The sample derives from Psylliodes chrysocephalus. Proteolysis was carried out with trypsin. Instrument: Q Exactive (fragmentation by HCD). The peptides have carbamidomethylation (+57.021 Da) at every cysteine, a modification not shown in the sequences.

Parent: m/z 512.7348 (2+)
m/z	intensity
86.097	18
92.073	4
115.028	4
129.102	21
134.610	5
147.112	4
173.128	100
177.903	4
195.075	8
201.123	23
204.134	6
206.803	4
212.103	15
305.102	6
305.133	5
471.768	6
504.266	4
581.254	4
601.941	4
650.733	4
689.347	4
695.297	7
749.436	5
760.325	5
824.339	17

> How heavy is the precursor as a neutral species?
The value is 1023.455 Da, the product of (m/z − 1.00728) and 2.

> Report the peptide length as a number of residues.
Peptide length = 9 residues.

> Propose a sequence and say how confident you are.
SLENM[+15.9949]TEGK
Confidence in the match: 99%

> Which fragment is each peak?
86.097 = immonium L/I, 129.102 = y1-H2O+, 147.112 = y1+, 173.128 = a2+, 201.123 = b2+, 204.134 = y2+, 581.254 = y5+, 695.297 = y6+, 824.339 = y7+

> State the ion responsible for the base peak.
m/z: 173.128 | Ion: a2+ | Description: the first 2 residues (SL), charge 1+, minus CO

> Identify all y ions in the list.
y1, y2, y5, y6 and y7.

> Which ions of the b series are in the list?
b2.